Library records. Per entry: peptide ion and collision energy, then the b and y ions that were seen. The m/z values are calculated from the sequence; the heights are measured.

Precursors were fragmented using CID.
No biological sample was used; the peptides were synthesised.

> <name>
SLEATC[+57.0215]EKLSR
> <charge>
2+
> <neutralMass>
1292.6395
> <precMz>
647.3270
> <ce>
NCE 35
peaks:
1206.615	0.13 [y10]
1119.535	6.43 [b10]
1093.531	37.08 [y9]
1032.503	13.12 [b9]
964.488	57.67 [y8]
919.419	4.68 [b8]
893.451	71.78 [y7]
792.403	60.50 [y6]
791.324	5.29 [b7]
662.281	1.33 [b6]
632.373	24.82 [y5]
603.811	17.79 [y10^2]
560.271	0.43 [b10^2]
547.269	100.00 [y9^2]
503.330	31.57 [y4]
502.251	4.27 [b5]
482.748	69.29 [y8^2]
447.229	16.37 [y7^2]
401.203	7.61 [b4]
396.705	5.17 [y6^2]
375.235	22.36 [y3]
330.166	10.80 [b3]
316.690	0.25 [y5^2]
262.151	13.11 [y2]
201.123	12.12 [b2]

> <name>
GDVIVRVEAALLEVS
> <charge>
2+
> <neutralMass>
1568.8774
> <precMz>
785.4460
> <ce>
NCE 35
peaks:
1512.863	0.02 [y14]
1464.842	0.03 [b14]
1397.836	0.04 [y13]
1365.774	4.63 [b13]
1298.768	0.23 [y12]
1236.731	11.12 [b12]
1185.684	0.77 [y11]
1123.647	21.67 [b11]
1086.615	1.38 [y10]
1010.563	13.42 [b10]
939.526	6.57 [b9]
930.514	0.78 [y9]
868.489	7.76 [b8]
831.446	1.16 [y8]
756.935	100.00 [y14^2]
739.446	3.56 [b7]
732.925	90.23 [b14^2]
702.403	3.28 [y7]
699.422	1.10 [y13^2]
683.390	78.76 [b13^2]
649.888	3.27 [y12^2]
640.378	3.57 [b6]
631.366	3.00 [y6]
618.869	11.44 [b12^2]
593.346	0.66 [y11^2]
562.327	5.75 [b11^2]
560.329	4.06 [y5]
505.785	1.07 [b10^2]
484.277	2.01 [b5]
470.267	0.69 [b9^2]
447.245	5.45 [y4]
385.208	1.55 [b4]
370.227	0.16 [b7^2]
334.161	2.20 [y3]
272.124	0.36 [b3]

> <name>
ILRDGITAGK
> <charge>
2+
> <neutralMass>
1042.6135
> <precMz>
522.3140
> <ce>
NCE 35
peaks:
930.537	5.08 [y9]
897.515	90.28 [b9]
840.494	100.00 [b8]
817.453	15.50 [y8]
769.457	53.61 [b7]
668.409	65.33 [b6]
661.352	22.81 [y7]
555.325	9.66 [b5]
546.325	43.97 [y6]
498.303	56.84 [b4]
489.303	5.42 [y5]
465.772	29.20 [y9^2]
449.261	4.06 [b9^2]
420.751	2.34 [b8^2]
409.230	8.45 [y8^2]
385.232	4.78 [b7^2]
383.277	15.65 [b3]
376.219	47.73 [y4]
334.708	0.20 [b6^2]
331.179	0.55 [y7^2]
278.166	0.39 [b5^2]
275.171	39.06 [y3]
245.155	0.30 [y5^2]
227.175	4.82 [b2]
204.134	49.39 [y2]
147.113	1.07 [y1]

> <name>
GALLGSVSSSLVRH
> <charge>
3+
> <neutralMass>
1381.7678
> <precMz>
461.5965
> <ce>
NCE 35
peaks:
1141.632	0.04 [y11]
859.452	0.08 [b10]
698.394	0.07 [y6]
685.388	0.19 [b8]
663.380	0.19 [y13^2]
627.862	33.30 [y12^2]
611.362	0.08 [y5]
598.356	0.79 [b7]
571.320	77.69 [y11^2]
524.330	0.16 [y4]
514.778	100.00 [y10^2]
499.287	0.67 [b6]
486.267	10.04 [y9^2]
442.751	5.95 [y8^2]
412.255	4.42 [b5]
411.246	1.01 [y3]
393.217	1.51 [y7^2]
355.234	27.25 [b4]
349.701	0.65 [y6^2]
312.178	0.27 [y2]
306.185	0.29 [y5^2]
242.150	18.42 [b3]
206.127	0.05 [y3^2]
156.077	0.45 [y1]

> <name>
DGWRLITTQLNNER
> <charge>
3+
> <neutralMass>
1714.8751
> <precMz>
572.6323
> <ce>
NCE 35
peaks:
1298.685	0.04 [b11]
1184.642	0.68 [b10]
1088.569	0.40 [y9]
1071.558	15.36 [b9]
975.485	20.75 [y8]
943.500	11.76 [b8]
874.438	9.13 [y7]
842.452	22.90 [b7]
773.390	33.81 [y6]
772.421	9.48 [y12^2]
771.389	11.77 [b13^2]
741.404	45.43 [b6]
706.868	15.27 [b12^2]
679.381	14.38 [y11^2]
649.846	14.23 [b11^2]
645.331	82.37 [y5]
628.320	18.53 [b5]
601.330	5.77 [y10^2]
592.825	53.91 [b10^2]
544.788	54.30 [y9^2]
536.283	54.98 [b9^2]
532.247	100.00 [y4]
515.236	12.24 [b4]
488.246	52.78 [y8^2]
472.253	18.44 [b8^2]
437.723	26.86 [y7^2]
421.730	16.82 [b7^2]
418.204	15.52 [y3]
387.199	12.63 [y6^2]
371.206	20.65 [b6^2]
359.135	3.37 [b3]
323.169	11.72 [y5^2]
314.664	3.70 [b5^2]
304.162	8.58 [y2]
266.627	1.47 [y4^2]
258.122	0.56 [b4^2]
209.606	0.22 [y3^2]
175.119	3.82 [y1]
173.056	0.85 [b2]

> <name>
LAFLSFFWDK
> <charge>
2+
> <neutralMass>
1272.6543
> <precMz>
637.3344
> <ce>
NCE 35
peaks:
1160.578	4.07 [y9]
1127.556	8.16 [b9]
1089.540	39.28 [y8]
1012.529	5.06 [b8]
942.472	31.47 [y7]
829.388	100.00 [y6]
826.450	5.83 [b7]
742.356	73.63 [y5]
679.381	13.67 [b6]
595.287	34.06 [y4]
580.792	4.73 [y9^2]
545.274	51.46 [y8^2]
532.313	28.81 [b5]
471.740	7.65 [y7^2]
448.219	13.60 [y3]
445.281	17.58 [b4]
415.198	2.57 [y6^2]
332.197	34.03 [b3]
262.140	5.19 [y2]
185.128	3.95 [b2]

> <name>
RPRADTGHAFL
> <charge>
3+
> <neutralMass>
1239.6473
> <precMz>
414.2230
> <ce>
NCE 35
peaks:
962.492	0.02 [b9]
891.454	0.01 [b8]
831.400	0.02 [y8]
760.362	0.04 [y7]
754.395	0.09 [b7]
697.374	0.17 [b6]
645.336	1.00 [y6]
596.326	0.88 [b5]
555.284	15.38 [b10^2]
544.288	0.20 [y5]
542.780	0.71 [y10^2]
494.254	0.07 [y9^2]
487.266	0.22 [y4]
481.749	100.00 [b9^2]
481.299	0.41 [b4]
446.231	40.87 [b8^2]
377.701	1.86 [b7^2]
350.207	1.10 [y3]
349.191	1.44 [b6^2]
323.171	0.12 [y6^2]
298.667	6.56 [b5^2]
279.170	12.07 [y2]
254.161	0.30 [b2]
244.137	0.06 [y4^2]
241.153	0.09 [b4^2]
205.635	0.18 [b3^2]
132.102	0.92 [y1]

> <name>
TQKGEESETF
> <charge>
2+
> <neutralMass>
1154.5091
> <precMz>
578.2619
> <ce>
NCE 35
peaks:
1054.469	0.07 [y9]
990.437	21.96 [b9]
926.410	27.03 [y8]
889.390	49.56 [b8]
798.315	6.40 [y7]
760.347	9.28 [b7]
741.294	1.93 [y6]
673.315	32.32 [b6]
612.251	7.31 [y5]
544.273	18.24 [b5]
527.738	1.90 [y9^2]
495.722	100.00 [b9^2]
483.209	9.03 [y4]
445.199	9.47 [b8^2]
415.230	2.82 [b4]
396.177	3.27 [y3]
358.208	5.00 [b3]
267.134	38.53 [y2]
230.114	13.05 [b2]
166.086	5.44 [y1]

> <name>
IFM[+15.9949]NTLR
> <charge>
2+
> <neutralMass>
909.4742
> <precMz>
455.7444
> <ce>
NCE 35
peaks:
797.397	19.79 [y6]
736.370	3.00 [b6]
650.329	100.00 [y5]
623.286	2.29 [b5]
522.238	1.82 [b4]
503.294	30.30 [y4]
408.195	9.75 [b3]
399.202	41.80 [y6^2]
389.251	4.77 [y3]
325.668	5.55 [y5^2]
288.203	5.21 [y2]
261.160	26.03 [b2]
175.119	3.56 [y1]

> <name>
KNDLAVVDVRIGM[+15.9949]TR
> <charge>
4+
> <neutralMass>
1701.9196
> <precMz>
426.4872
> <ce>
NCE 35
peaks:
855.457	0.21 [b8]
848.477	0.01 [y7]
749.409	0.11 [y6]
740.430	0.66 [b7]
714.387	0.06 [b13^2]
673.385	0.24 [y12^2]
641.362	32.91 [b6]
616.843	3.74 [y11^2]
612.359	0.95 [b11^2]
593.308	0.87 [y5]
581.324	20.70 [y10^2]
542.293	40.94 [b5]
531.790	100.00 [y9^2]
525.615	2.67 [y14^3]
510.277	1.20 [b14^3]
487.601	2.05 [y13^3]
482.256	59.38 [y8^2]
480.223	0.86 [y4]
477.766	1.69 [b9^2]
476.594	0.98 [b13^3]
471.256	10.68 [b4]
449.259	1.00 [y12^3]
428.232	0.14 [b8^2]
424.742	0.05 [y7^2]
423.202	0.01 [y3]
411.564	9.25 [y11^3]
387.885	44.60 [y10^3]
375.208	4.03 [y6^2]
370.880	19.24 [b10^3]
370.719	19.24 [b7^2]
358.172	1.54 [b3]
354.862	59.13 [y9^3]
321.840	6.45 [y8^3]
321.184	9.68 [b6^2]
297.157	0.49 [y5^2]
283.497	1.42 [y7^3]
276.167	0.51 [y2]
271.650	7.63 [b5^2]
250.474	0.19 [y6^3]
243.145	0.42 [b2]
236.132	0.99 [b4^2]
212.105	0.30 [y3^2]
175.119	1.93 [y1]
122.076	0.02 [b2^2]

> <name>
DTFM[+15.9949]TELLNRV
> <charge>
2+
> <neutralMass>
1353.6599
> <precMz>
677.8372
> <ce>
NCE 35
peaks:
1239.640	0.17 [y10]
1237.588	1.11 [b10]
1138.593	2.43 [y9]
1081.487	7.90 [b9]
991.524	12.09 [y8]
967.444	28.98 [b8]
854.360	19.64 [b7]
844.489	26.34 [y7]
743.441	16.54 [y6]
741.276	11.78 [b6]
619.298	100.00 [b10^2]
614.398	31.98 [y5]
612.233	9.21 [b5]
569.800	36.38 [y9^2]
511.186	16.77 [b4]
501.314	34.91 [y4]
496.266	2.29 [y8^2]
422.748	0.34 [y7^2]
388.230	43.04 [y3]
372.224	0.64 [y6^2]
364.150	2.67 [b3]
274.187	9.23 [y2]
217.082	0.84 [b2]